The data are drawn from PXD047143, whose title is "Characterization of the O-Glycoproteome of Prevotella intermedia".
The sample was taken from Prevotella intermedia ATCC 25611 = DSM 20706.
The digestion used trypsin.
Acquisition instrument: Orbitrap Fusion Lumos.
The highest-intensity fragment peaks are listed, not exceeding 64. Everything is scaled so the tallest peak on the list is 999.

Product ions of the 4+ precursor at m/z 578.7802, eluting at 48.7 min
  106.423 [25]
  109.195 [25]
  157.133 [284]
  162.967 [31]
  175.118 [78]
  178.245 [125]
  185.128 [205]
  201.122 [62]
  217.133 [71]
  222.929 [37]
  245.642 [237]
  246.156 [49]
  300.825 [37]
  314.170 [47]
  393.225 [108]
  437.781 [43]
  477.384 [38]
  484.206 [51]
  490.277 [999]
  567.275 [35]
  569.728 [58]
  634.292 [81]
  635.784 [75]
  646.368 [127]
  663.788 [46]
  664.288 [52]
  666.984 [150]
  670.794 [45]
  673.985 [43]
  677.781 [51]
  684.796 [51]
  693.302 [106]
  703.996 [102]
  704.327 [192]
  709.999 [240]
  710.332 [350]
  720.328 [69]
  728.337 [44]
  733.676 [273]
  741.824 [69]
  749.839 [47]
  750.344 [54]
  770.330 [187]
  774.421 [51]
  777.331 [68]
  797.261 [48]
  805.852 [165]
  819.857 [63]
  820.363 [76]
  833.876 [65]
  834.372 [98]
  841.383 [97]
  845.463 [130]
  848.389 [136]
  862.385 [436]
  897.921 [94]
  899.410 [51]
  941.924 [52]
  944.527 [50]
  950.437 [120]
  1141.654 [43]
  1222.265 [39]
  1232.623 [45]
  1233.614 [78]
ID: LAEVSNSIIDQC[+57.0215]VAQGVPFAR, carrying a calcium ion in place of two protons (+37.947 Da) at an undetermined site (strong, 90%)
Protein match: succinate dehydrogenase (sdhA, A0A0S3UKA6)
Position in protein: 118-138
Protein's organism: Prevotella intermedia
Measured neutral mass: 2311.092 Da
Explained peaks:
157.133 a2
175.118 y1
185.128 b2
201.122 int. SI
245.642 y4 2+
246.156 y2
314.170 b3
393.225 y3
490.277 y4
646.368 y6
693.302 y12 2+
749.839 y13 2+
750.344 y13 2+ isotope
774.421 y7
841.383 y15-NH3 2+
845.463 y8
897.921 y16-H2O 2+
941.924 y17-NH3 2+
944.527 y9
950.437 y17 2+
1232.623 y11